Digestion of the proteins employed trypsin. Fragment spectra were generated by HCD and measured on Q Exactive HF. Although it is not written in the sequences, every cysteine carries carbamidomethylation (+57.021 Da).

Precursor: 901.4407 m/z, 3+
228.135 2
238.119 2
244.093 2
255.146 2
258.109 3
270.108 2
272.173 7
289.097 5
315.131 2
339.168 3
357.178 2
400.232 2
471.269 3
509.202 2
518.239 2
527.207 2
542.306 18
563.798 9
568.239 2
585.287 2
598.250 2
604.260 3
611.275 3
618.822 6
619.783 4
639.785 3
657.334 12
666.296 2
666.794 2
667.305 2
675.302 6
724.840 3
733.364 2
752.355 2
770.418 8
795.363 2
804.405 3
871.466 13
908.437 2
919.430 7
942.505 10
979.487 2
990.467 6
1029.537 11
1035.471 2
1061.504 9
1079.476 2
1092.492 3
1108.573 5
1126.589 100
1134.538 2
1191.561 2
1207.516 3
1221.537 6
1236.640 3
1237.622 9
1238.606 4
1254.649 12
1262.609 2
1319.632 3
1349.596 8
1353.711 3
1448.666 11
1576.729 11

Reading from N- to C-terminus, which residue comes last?
Arginine, symbol R.

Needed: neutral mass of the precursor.
Result 2701.300 Da; calc: (m/z − 1.00728) × 3.

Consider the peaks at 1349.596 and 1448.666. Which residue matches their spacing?
gap=99.070; residue=valine (V); residue mass=99.068

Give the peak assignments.
228.135 [internal-QV]; 244.093 [internal-ADG]; 255.146 [y2-NH3]; 258.109 [b3]; 270.108 [internal-DGP]; 272.173 [y2]; 289.097 [internal-CQ]; 315.131 [b4]; 357.178 [internal-PSAT]; 400.232 [y3]; 471.269 [y4]; 509.202 [b6-H2O]; 527.207 [b6]; 542.306 [y5]; 563.798 [y11++]; 585.287 [internal-PSATLD]; 598.250 [b7]; 611.275 [b13++]; 618.822 [y12-H2O++]; 657.334 [y6]; 666.296 [b14-H2O++]; 666.794 [b14-NH3++]; 675.302 [b14++]; 724.840 [b15++]; 770.418 [y7]; 871.466 [y8]; 919.430 [b10]; 942.505 [y9]; 990.467 [b11]; 1029.537 [y10]; 1061.504 [b12]; 1108.573 [y11-H2O]; 1126.589 [y11]; 1221.537 [b13]; 1236.640 [y12-H2O]; 1237.622 [y12-NH3]; 1254.649 [y12]; 1349.596 [b14]; 1353.711 [y13]; 1448.666 [b15]; 1576.729 [b16]

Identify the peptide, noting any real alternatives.
AADGPDAALHAACQVQPSATLDAAQPR 0.99

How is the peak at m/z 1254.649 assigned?
The ion at m/z 1254.649 is y12, corresponding to the last 12 residues (QPSATLDAAQPR), charge 1+.